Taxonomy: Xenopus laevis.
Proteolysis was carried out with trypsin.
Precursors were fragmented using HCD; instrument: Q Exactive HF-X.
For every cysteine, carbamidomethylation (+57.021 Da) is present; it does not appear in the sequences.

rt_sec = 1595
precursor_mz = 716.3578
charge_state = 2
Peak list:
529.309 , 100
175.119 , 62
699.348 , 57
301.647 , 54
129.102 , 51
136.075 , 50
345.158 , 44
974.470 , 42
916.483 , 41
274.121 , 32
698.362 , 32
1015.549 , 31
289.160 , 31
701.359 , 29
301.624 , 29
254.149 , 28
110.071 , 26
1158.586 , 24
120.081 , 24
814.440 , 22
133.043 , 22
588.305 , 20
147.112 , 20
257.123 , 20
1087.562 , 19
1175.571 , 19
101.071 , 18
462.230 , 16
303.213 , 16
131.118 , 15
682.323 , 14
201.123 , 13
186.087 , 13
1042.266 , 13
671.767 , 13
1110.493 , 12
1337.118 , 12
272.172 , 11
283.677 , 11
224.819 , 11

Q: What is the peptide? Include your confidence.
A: {"LCALCIGDPEKR": "near certain, 99%"}

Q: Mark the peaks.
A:
529.309,y4
175.119,y1
345.158,b3
974.470,y8
274.121,b2
701.359,y6
1158.586,y10
814.440,y7
133.043,C(cam) immonium
1087.562,y9
303.213,y2

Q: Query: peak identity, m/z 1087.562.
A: The peak at m/z 1087.562 belongs to y9, i.e. the last 9 residues (LCIGDPEKR), charge 1+.

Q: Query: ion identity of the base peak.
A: The peak at m/z 529.309 is the ion y4, which here means the last 4 residues (PEKR), charge 1+.

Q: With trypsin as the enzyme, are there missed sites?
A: 1 found, after K11.

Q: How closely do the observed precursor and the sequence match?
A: We calculate m/z 716.3578, so the error is 0.0 ppm.